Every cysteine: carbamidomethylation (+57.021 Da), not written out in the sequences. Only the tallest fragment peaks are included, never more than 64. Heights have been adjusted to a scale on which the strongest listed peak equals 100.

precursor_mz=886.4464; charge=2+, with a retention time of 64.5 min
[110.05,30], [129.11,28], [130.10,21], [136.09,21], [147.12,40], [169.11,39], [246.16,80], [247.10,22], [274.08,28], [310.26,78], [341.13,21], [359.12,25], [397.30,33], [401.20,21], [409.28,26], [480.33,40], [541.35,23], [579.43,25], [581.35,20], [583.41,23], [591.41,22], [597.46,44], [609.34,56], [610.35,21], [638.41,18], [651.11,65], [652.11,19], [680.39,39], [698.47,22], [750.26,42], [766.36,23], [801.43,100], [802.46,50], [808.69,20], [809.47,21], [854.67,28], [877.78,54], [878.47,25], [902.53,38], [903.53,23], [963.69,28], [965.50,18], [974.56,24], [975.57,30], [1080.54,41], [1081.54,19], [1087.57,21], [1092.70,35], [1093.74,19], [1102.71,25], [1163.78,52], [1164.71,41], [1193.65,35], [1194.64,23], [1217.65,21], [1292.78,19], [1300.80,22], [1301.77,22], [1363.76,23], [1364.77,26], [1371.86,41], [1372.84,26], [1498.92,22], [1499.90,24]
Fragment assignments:
310.26,y2
651.11,y12^2
609.34,b5
877.78,parent-H2O^2
1163.78,y11
597.46,b11^2
1164.71,y11 M+1
1080.54,b10
480.33,y4
147.12,y1
680.39,b6
1193.65,b11
1092.70,y10
110.05,immonium H
129.11,y1-H2O
963.69,y9
409.28,y3
359.12,b3
579.43,y5
1363.76,b13
1194.64,b11 M+1
591.41,b5-H2O
1300.80,y12
698.47,y13-H2O^2
1301.77,y12 M+1
809.47,b7
610.35,b5 M+1
136.09,immonium Y
341.13,b3-H2O
581.35,a5
1081.54,b10 M+1
1292.78,b12
1093.74,y10 M+1
965.50,b9
Putative peptide: ENDLHAEGVDLVAVYK
Estimated probability: 99%
Theoretical neutral mass: 1770.8788 Da | Error: -0.3 ppm | Bonds covered: 12 of 15 | Source protein: Uncharacterized protein (TGME49_229640, S8F075) | Protein's organism: Toxoplasma gondii

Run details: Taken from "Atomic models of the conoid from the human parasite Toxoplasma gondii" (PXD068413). Source organism: Toxoplasma gondii. For digestion, trypsin was used. The mass spectrometer used for acquisition was Orbitrap Eclipse. Fragment tolerance: 0.5 m/z.